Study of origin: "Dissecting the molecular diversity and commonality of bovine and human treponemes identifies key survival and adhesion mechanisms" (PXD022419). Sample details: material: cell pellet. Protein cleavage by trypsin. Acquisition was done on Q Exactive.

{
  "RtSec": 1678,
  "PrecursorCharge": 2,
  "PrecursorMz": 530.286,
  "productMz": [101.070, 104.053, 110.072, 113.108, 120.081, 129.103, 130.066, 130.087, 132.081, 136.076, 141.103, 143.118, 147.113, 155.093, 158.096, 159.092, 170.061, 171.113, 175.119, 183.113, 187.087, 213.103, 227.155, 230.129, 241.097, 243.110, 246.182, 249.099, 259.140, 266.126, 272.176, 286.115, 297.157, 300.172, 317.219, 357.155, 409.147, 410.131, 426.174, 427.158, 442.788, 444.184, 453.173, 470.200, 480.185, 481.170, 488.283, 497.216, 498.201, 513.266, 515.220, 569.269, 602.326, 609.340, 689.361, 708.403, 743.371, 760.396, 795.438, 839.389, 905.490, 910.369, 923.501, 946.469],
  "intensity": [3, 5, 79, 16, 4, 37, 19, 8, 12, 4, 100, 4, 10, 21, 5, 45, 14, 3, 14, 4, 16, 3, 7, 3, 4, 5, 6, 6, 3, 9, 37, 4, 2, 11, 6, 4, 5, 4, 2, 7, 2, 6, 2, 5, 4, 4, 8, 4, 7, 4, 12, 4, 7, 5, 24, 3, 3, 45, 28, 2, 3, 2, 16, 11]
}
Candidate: IWASNGNAVK
Confidence: 99%
Alternatives: none close
Calculated mass: 1058.5509 Da
Share of listed intensity explained: 36%
Precursor neutral mass: 1058.557 Da
Matched peaks: 147.113 y1, 246.182 y2, 317.219 y3, 488.283 y5, 602.326 y6, 689.361 y7, 760.396 y8, 946.469 y9, 300.172 b2, 129.103 y1-18, 130.087 y1-17, 743.371 y8-17, 272.176 a2, 243.110 internal GNA, 286.115 internal NGN, 357.155 internal NGNA, 159.092 immonium W